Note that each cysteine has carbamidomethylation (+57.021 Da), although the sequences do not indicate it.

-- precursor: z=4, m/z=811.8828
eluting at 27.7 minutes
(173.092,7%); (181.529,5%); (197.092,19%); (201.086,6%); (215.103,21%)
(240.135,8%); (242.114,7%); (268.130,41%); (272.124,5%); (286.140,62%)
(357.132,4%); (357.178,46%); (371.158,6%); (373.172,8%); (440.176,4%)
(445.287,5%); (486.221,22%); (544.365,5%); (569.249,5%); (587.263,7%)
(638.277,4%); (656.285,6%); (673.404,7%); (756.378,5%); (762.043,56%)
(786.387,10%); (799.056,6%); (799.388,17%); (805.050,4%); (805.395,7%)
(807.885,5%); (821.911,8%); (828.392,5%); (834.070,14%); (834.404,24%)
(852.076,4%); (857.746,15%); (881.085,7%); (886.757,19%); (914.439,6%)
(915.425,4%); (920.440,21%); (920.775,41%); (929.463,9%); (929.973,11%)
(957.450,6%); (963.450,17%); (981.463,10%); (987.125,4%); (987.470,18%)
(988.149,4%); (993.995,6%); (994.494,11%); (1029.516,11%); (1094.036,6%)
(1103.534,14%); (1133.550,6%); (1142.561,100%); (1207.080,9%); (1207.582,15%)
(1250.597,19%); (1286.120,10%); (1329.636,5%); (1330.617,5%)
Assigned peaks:
445.287  y4
544.365  y5 +V
673.404  y6 +E
1103.534  y10
786.387  y15++
821.911  y16++ +A
929.463  y18++ +SK
993.995  y19++ +E
1029.516  y20++ +A
1094.036  y21++ +E
1142.561  y22++ +P
762.043  y22+++
1207.080  y23++ +E
805.050  y23+++
1250.597  y24++ +S
834.070  y24+++
1286.120  y25++ +A
857.746  y25+++
1329.636  y26++ +S
886.757  y26+++
920.440  y27+++ +T
963.450  y28+++ +E
987.125  y29+++ +A
215.103  b2 +[+42.0106]-AT
286.140  b3 +A
357.178  b4 +A
486.221  b5 +E
587.263  b6 +T
1133.550  y22-H2O++
197.092  b2-H2O
268.130  b3-H2O
569.249  b6-H2O
656.285  b7-H2O
173.092  internal TA
201.086  internal AE
272.124  internal AAE
373.172  internal TAAE
834.404  y24+++ M+1
920.775  y27+++ M+1
929.973  y18++ M+1
994.494  y19++ M+1
1207.582  y23++ M+1
Peptide candidates:
- [+42.0106]-ATAAETSASEPEAESKAGPKADGEEDEVKAAR, probability 99%
PTMs: acetylation on the N-terminus; Precursor mass error: +0.2 ppm; Intensity explained: 83%; Cleavages seen: 19 of 31; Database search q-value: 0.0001; Source protein: Spliceosome associated factor 3, U4/U6 recycling protein (SART3, Q15020); Protein positions: 2-33; Protein's organism: Homo sapiens; Measured neutral mass: 3243.502 Da; Residues whose order the peaks leave open: A1-T2, S15-K16, G18-D22, G23-D26, K29-R32

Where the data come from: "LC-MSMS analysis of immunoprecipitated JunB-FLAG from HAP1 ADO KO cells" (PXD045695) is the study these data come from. The sample was obtained from Homo sapiens. Conditions of this sample: strain: HAP1; material: cells; genotype: ADO knockout, transfected with JUNB-FLAG plasmid; health: chronic myelogenous leukemia derived cell line; treatment: non-targeting control siRNA; dose: 25 nM siRNA; medium: IMDM; extract: JUNB-FLAG immunoprecipitation (Flag-Trap), Arg-C digest. The mass spectrometer used was Orbitrap Eclipse, with HCD as the fragmentation method.